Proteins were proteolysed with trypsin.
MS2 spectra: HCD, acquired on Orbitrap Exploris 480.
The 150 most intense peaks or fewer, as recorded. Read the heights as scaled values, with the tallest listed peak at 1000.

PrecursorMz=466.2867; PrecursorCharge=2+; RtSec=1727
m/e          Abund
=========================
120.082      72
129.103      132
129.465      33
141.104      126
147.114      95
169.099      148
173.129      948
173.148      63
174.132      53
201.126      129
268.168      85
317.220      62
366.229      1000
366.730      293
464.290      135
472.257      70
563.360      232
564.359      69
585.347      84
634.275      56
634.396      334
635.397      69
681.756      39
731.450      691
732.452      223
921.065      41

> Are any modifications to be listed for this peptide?
No reportable modification.

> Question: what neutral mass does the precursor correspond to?
A neutral mass of 930.559 Da follows from (m/z − 1.00728) × 2.

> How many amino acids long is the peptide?
The peptide is 9 residues long.

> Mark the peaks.
120.082 (imm(F)); 129.103 (y1-H2O); 141.104 (int(PA-CO)); 147.114 (y1); 169.099 (int(PA)); 173.129 (a2); 174.132 (a2 isotope); 201.126 (b2); 268.168 (int(PAV)); 317.220 (y3); 366.229 (y7++); 366.730 (y7++ isotope); 464.290 (y4); 472.257 (int(PAVFG)); 563.360 (y5); 564.359 (y5 isotope); 585.347 (int(PAVFGL)); 634.396 (y6); 635.397 (y6 isotope); 731.450 (y7); 732.452 (y7 isotope)

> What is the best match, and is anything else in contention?
SIPAVFGLK
Match confidence: firm
Also possible: nothing close

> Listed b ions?
b2.

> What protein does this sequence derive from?
4-hydroxybenzoate polyprenyltransferase (DEACI_2409, A0A8S0WYZ2), residues 193 to 201.

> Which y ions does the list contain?
y1, y3, y4, y5, y6 and y7.

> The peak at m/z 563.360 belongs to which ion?
The peak at m/z 563.360 is assigned to y5, which represents the last 5 residues (VFGLK), charge 1+.